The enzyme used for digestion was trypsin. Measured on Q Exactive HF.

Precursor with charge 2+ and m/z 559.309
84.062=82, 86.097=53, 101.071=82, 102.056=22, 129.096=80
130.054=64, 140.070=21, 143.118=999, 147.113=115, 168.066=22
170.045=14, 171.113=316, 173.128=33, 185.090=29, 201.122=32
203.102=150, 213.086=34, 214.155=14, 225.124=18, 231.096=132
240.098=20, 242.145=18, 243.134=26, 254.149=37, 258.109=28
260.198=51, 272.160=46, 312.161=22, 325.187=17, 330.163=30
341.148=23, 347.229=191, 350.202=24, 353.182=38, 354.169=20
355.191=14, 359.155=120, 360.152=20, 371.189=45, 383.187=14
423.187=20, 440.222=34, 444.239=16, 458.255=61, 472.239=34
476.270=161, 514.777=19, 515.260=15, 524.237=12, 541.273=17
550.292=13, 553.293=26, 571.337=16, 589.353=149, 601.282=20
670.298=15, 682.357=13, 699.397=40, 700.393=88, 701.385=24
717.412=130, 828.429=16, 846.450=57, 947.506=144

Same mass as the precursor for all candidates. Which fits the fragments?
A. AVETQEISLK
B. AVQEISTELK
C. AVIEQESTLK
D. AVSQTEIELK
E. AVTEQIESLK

Answer: E, AVTEQIESLK. The matched b and y ions number 7 for A, 4 for B, 4 for C, 4 for D and 10 for E.

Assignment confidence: secure, 99%
Assigned peaks: imm(L/I) at 86.097, imm(Q) at 101.071, imm(E) at 102.056, a2 at 143.118, y1 at 147.113, b2 at 171.113, int(VT-CO) at 173.128, int(VT) at 201.122, int(TE-CO) at 203.102, int(TE-H2O) at 213.086, int(IE-H2O) at 225.124, int(TE) at 231.096, int(EQ-H2O) at 240.098, int(IE) at 243.134, b3-H2O at 254.149, int(EQ) at 258.109, y2 at 260.198, b3 at 272.160, int(VTE) at 330.163, y3 at 347.229, y6-H2O++ at 350.202, int(EQI-H2O) at 353.182, int(TEQ) at 359.155, int(EQI) at 371.189, int(TEQI) at 472.239, y4 at 476.270, y5 at 589.353, y6-H2O at 699.397, y6-NH3 at 700.393, y6 at 717.412, y7 at 846.450, y8 at 947.506